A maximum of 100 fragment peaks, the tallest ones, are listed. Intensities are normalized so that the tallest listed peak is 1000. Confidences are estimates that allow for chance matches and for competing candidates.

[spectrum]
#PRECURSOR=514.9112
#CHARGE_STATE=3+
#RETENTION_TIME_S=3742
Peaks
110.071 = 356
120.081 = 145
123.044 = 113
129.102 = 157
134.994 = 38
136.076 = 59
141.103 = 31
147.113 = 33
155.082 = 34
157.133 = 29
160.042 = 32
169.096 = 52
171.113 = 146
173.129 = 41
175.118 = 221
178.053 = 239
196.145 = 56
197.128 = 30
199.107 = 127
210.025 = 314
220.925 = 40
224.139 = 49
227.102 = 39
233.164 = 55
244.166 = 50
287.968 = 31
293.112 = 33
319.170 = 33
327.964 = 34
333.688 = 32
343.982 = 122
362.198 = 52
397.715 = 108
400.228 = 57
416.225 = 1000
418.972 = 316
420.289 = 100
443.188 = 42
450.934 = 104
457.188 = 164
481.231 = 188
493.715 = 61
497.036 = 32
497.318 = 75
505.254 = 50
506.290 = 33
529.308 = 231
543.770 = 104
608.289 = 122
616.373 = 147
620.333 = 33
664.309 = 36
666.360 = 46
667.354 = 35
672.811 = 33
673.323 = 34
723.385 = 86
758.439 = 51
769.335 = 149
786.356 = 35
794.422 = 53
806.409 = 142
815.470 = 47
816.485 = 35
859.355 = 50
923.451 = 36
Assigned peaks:
175.12,y1+ +R
319.17,y3+ +GS
416.23,y4+ +P
529.31,y5+ +L
666.36,y6+ +H
333.69,y6++
723.39,y7+ +G
362.20,y7++
794.42,y8+ +A
397.72,y8++
923.45,y9+ +E
543.77,y10++ +Y
608.29,y11++ +E
672.81,y12++ +E
199.11,b2+ +TP
457.19,b4+ +EE
664.31,y12-NH3++
859.36,b8-H2O+
171.11,a2+
155.08,int PG
227.10,int PE
293.11,int EY
110.07,imm. H
136.08,imm. Y
Putative peptide: TPEEYEAGHLPGSR (99%)
Mods: none; Calculated mass: 1541.7110 Da; Share of listed intensity explained: 48%; Cleavages seen: 11 of 13; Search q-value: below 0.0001; From protein: Probable thiosulfate sulfurtransferase (PA2603, Q9I0N4); Protein's organism: Pseudomonas aeruginosa; Measured neutral mass: 1541.712 Da; Residues the ladder does not order: T1-P2, G12-S13

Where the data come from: Taxon: Pseudomonas aeruginosa PAO1. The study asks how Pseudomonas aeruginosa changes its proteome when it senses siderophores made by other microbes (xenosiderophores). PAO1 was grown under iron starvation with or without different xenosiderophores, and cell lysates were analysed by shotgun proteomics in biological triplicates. Recorded for this sample: strain: PAO1; material: cell lysate; medium: iron-starvation medium. For digestion, trypsin was used. The mass spectrometer was Q Exactive.